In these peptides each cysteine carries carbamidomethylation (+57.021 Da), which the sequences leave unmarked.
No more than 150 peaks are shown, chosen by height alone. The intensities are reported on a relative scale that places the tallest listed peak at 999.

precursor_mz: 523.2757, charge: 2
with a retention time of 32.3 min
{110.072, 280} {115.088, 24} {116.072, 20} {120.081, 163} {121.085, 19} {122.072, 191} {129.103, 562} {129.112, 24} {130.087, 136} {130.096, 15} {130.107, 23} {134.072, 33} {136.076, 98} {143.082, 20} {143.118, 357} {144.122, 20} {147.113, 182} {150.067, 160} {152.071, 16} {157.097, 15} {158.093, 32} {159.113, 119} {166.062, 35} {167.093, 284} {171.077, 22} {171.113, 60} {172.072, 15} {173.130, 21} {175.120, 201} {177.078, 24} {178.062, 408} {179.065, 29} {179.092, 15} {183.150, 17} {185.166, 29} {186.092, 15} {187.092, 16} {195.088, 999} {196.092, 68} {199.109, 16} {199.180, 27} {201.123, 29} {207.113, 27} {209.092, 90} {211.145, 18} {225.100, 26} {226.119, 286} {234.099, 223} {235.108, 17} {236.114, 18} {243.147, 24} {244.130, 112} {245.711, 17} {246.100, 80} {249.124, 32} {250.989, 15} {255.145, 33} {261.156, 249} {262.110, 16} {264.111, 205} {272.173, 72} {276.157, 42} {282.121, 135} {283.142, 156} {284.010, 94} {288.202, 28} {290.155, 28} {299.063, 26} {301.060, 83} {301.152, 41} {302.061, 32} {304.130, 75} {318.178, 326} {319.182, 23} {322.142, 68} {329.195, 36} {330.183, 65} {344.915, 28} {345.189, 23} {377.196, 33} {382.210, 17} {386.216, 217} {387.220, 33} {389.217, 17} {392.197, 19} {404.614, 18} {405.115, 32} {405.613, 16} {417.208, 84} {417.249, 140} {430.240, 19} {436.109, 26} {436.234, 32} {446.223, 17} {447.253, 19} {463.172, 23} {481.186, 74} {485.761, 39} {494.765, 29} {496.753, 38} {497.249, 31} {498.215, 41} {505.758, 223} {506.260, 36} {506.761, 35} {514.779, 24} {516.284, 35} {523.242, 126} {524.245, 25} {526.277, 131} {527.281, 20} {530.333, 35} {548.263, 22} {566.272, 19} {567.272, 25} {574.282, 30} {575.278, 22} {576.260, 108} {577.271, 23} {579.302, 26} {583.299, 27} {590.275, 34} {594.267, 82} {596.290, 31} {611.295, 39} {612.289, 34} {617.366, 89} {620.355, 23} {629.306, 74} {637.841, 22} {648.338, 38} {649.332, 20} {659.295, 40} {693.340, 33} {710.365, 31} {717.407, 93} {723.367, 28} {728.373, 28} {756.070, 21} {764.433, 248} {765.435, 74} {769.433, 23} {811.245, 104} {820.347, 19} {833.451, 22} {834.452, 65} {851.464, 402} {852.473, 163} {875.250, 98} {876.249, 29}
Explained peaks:
147.113 y1 +K
261.156 y2 +N
318.178 y3 +G
417.249 y4 +V
530.333 y5 +L
617.366 y6 +S
764.433 y7 +F
851.464 y8 +S
494.765 y9^2+ +H
195.088 b2 +GH
282.121 b3 +S
629.306 b6 +FSL
728.373 b7 +V
129.103 y1-H2O
130.087 y1-NH3
243.147 y2-H2O
244.130 y2-NH3
301.152 y3-NH3
833.451 y8-H2O
485.761 y9-H2O^2+
177.078 b2-H2O
264.111 b3-H2O
498.215 b5-H2O
611.295 b6-H2O
710.365 b7-H2O
167.093 a2
157.097 int VG
172.072 int GN
173.130 int SL-CO
201.123 int SL
207.113 int SF-CO
225.100 int HS
235.108 int SF
304.130 int SFS-H2O
322.142 int SFS
110.072 H immonium
120.081 F immonium
121.085 F immonium iso1
196.092 b2 iso1
319.182 y3 iso1
765.435 y7 iso1
852.473 y8 iso1
Best match: GHSFSLVGNK
Confidence in the match: 0.99
Modifications: none
Chemical formula: C46H72N14O14
Theoretical neutral mass: 1044.5352 Da
Error: +1.5 ppm
Protein: Host cell factor 1 (HCFC1, P51610)
Organism: Homo sapiens
Measured neutral mass: 1044.537 Da
Residues the ladder does not order: none

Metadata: Species sampled: Homo sapiens. The peptide ions were fragmented by HCD.